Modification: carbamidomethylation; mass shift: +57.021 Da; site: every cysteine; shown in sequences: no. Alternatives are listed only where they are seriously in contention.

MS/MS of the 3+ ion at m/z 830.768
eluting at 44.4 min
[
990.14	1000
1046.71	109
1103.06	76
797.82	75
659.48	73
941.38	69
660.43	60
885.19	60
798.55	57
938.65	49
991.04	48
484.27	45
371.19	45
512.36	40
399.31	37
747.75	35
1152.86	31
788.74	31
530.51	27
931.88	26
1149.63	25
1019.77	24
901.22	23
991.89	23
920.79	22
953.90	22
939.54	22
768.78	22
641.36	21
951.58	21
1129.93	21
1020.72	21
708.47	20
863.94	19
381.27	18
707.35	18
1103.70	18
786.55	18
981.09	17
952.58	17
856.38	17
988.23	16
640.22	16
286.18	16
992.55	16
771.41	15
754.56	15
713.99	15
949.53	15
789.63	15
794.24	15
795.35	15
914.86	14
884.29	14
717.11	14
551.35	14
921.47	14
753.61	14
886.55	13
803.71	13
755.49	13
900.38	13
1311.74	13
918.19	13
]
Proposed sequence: SVVLIPLGAVDDGEHSQNEKINR (99%)
Calculated monoisotopic mass: 2489.2874 Da
Matched intensity: 55%
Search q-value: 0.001
Taxon: Homo sapiens
Measured neutral mass: 2489.282 Da
Order not shown by the fragments: S1-V2, G8-N18, K20-R23
Peaks accounted for:
[
990.14	1000 [y18(2+)]
1046.71	109 [y19(2+) or b11-H2O]
1103.06	76 [y20(2+)]
797.82	75 [unassigned]
659.48	73 [y5]
941.38	69 [y17(2+)]
660.43	60 [unassigned]
885.19	60 [y16(2+)]
798.55	57 [unassigned]
938.65	49 [unassigned]
991.04	48 [unassigned]
484.27	45 [unassigned]
371.19	45 [unassigned]
512.36	40 [unassigned]
399.31	37 [b4]
747.75	35 [unassigned]
1152.86	31 [y21(2+)]
788.74	31 [unassigned]
530.51	27 [y4]
931.88	26 [unassigned]
1149.63	25 [b22-H2O(2+)]
1019.77	24 [unassigned]
901.22	23 [unassigned]
991.89	23 [unassigned]
920.79	22 [unassigned]
953.90	22 [unassigned]
939.54	22 [unassigned]
768.78	22 [unassigned]
641.36	21 [y5-H2O]
951.58	21 [unassigned]
1129.93	21 [unassigned]
1020.72	21 [unassigned]
708.47	20 [unassigned]
863.94	19 [unassigned]
381.27	18 [unassigned]
707.35	18 [unassigned]
1103.70	18 [unassigned]
786.55	18 [unassigned]
981.09	17 [unassigned]
952.58	17 [unassigned]
856.38	17 [unassigned]
988.23	16 [unassigned]
640.22	16 [unassigned]
286.18	16 [unassigned]
992.55	16 [unassigned]
771.41	15 [unassigned]
754.56	15 [unassigned]
713.99	15 [unassigned]
949.53	15 [unassigned]
789.63	15 [unassigned]
794.24	15 [unassigned]
795.35	15 [unassigned]
914.86	14 [unassigned]
884.29	14 [unassigned]
717.11	14 [unassigned]
551.35	14 [unassigned]
921.47	14 [unassigned]
753.61	14 [unassigned]
886.55	13 [unassigned]
803.71	13 [unassigned]
755.49	13 [unassigned]
900.38	13 [unassigned]
1311.74	13 [unassigned]
918.19	13 [unassigned]
]

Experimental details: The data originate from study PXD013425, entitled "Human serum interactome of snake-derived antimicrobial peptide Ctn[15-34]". The sample was taken from Homo sapiens. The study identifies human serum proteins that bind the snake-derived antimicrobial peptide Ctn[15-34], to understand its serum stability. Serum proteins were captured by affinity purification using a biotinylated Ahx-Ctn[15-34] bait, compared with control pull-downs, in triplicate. Proteins were cut into peptides with trypsin. MS2 spectra: CID, acquired on LTQ Orbitrap Velos. Fragment tolerance: 0.5 m/z.